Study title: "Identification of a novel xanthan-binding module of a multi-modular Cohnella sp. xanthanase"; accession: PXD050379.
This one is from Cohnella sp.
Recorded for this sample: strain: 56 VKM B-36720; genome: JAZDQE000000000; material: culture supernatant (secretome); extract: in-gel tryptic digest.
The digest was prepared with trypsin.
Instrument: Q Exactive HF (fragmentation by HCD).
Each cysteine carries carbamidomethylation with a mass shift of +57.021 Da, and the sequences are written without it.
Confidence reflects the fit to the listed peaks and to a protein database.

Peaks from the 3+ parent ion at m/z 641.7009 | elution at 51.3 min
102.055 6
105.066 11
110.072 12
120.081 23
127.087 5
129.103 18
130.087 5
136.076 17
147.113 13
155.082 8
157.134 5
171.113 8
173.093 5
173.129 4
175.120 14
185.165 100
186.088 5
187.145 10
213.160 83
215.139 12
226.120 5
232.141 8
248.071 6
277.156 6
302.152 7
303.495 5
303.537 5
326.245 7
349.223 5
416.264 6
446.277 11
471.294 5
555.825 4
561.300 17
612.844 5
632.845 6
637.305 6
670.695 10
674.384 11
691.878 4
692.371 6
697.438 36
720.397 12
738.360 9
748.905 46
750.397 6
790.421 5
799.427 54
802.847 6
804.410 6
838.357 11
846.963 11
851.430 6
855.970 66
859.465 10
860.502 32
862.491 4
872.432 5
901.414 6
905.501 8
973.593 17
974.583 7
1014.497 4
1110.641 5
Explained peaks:
a2 185.165
b2 213.160
y18²⁺ 855.970
y17²⁺ 799.427
y16²⁺ 748.905
y7 697.438
y8 860.502
y9 973.593
imm. Y 136.076
y1 175.120
int. LT 215.139
y15²⁺ 720.397
imm. H 110.072
y18-H2O²⁺ 846.963
int. LT-CO 187.145
y19²⁺ 905.501
int. IG 171.113
y2 232.141
b3 326.245
int. IY 277.156
y4 416.264
y17-H2O²⁺ 790.421
y10 1110.641
y7²⁺ 349.223
y12²⁺ 612.844
y10²⁺ 555.825
y14²⁺ 691.878
Possible peptides:
1. IVLTGGGTGGHIYPALAIGR (99%)
Chemical formula: C87H143N25O24
Calculated mass: 1922.0738 Da
Error: +3.7 ppm
Matched intensity: 67%
Cleavages seen: 14 of 19
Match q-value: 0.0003
Neutral mass: 1922.081 Da
Residues the ladder does not order: G7-T8, P14-L16, A17-I18